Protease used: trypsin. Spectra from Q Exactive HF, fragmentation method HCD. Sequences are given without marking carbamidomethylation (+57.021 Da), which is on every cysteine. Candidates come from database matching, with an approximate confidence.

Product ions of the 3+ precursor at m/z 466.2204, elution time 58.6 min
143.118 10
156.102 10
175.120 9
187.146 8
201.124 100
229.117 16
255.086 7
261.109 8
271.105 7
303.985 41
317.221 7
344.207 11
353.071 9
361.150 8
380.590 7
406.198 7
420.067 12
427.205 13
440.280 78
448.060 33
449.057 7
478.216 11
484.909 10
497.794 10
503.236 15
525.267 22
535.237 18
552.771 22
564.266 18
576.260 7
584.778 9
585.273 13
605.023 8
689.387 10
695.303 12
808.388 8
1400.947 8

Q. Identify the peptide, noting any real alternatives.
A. DIVNM[+15.9949]LMHHDR
Match confidence: 99%

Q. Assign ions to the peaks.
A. 175.120 -> y1, 427.205 -> y3, 564.266 -> y4, 695.303 -> y5, 808.388 -> y6, 478.216 -> y7++, 535.237 -> y8++, 229.117 -> b2, 503.236 -> y8-CH4SO++, 576.260 -> y9-NH3++, 525.267 -> b5-CH4SO, 201.124 -> a2